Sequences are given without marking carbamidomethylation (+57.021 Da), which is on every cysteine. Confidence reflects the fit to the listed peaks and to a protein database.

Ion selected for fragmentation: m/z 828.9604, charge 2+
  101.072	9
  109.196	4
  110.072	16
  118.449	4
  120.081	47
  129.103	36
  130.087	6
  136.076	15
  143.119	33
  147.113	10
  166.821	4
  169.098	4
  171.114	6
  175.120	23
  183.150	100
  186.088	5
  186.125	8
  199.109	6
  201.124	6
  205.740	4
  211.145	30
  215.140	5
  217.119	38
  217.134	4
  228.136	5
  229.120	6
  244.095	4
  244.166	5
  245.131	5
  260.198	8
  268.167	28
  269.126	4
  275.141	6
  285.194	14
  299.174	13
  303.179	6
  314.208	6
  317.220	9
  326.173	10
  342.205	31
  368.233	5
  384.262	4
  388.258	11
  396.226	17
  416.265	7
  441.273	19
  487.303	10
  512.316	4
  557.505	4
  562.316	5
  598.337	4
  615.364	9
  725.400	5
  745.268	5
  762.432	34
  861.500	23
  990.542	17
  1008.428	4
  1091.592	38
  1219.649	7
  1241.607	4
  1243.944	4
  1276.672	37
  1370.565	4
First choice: AVPLGQTEVFQALQR, probability 99%
Modified residues: none; Molecular formula: C74H121N21O22; Calculated monoisotopic mass: 1655.8995 Da; Precursor mass error: +4.1 ppm; Share of listed intensity explained: 43%; Cleavages seen: 13 of 14; Protein match: THO complex subunit 6 (THOC6, Q86W42); Residues: 8-22; Taxon: Homo sapiens; Observed mass: 1655.906 Da; Order not shown by the fragments: A1-V2
Marked peaks:
101.072  immonium Q
120.081  immonium F
143.119  a2
171.114  b2
175.120  y1
268.167  b3
299.174  int LGQ
303.179  y2
396.226  int PLGQ
416.265  y3
487.303  y4
598.337  y5-NH3
615.364  y5
762.432  y6
861.500  y7
990.542  y8
1091.592  y9
1219.649  y10
1276.672  y11

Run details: Biological source: Homo sapiens. Experimental condition: clinical group: histologically normal; time: adult; material: B cells; extract: basic reversed-phase peptide fractionation; method: basic reversed-phase fractionation, LTQ Orbitrap Velos; fraction: 04. Fragmented using HCD.